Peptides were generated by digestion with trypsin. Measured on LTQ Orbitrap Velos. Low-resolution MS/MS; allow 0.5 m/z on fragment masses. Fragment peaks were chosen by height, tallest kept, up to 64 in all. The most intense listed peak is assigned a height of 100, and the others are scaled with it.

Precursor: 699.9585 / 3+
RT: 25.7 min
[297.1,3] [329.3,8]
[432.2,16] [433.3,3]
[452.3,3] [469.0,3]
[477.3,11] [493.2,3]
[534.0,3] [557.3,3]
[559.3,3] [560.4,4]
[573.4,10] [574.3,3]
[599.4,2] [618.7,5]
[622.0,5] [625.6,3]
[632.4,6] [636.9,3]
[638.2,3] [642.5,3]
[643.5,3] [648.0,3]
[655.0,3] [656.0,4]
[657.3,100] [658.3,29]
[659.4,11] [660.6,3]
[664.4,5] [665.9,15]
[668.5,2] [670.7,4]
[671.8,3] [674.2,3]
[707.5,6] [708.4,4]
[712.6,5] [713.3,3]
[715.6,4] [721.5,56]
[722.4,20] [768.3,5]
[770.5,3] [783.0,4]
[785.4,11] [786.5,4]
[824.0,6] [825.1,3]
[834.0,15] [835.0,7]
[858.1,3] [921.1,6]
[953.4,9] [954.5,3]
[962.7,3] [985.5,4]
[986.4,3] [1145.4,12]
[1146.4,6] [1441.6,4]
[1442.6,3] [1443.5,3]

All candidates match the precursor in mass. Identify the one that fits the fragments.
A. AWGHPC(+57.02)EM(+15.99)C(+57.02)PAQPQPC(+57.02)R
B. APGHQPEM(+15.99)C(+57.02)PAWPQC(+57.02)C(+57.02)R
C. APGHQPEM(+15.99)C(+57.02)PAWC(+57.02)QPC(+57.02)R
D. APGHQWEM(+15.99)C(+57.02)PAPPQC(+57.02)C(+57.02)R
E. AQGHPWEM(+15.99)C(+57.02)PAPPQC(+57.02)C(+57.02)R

The answer is AWGHPC(+57.02)EM(+15.99)C(+57.02)PAQPQPC(+57.02)R, option A. For the b and y ions, the match counts are 20 for A, 1 for B, 4 for C, 8 for D and 9 for E.

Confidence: 99%
Peaks accounted for: y(3) (432.2), y(5) (657.3), y(6) (785.4), y(8) (953.4), y(8)++ (477.3), y(9)++ (557.3), y(13)++ (824.0), b(4) (452.3), b(8) (985.5), b(8)++ (493.2), b(9) (1145.4), b(9)++ (573.4), b(12) (1441.6), b(12)++ (721.5), b(14)++ (834.0), y(6)-NH3 (768.3), b(3)-H2O (297.1), y(3) M+1 (433.3), y(5) M+1 (658.3), y(6) M+1 (786.5), y(8) M+1 (954.5), b(8) M+1 (986.4), b(9) M+1 (1146.4), b(12) M+1 (1442.6)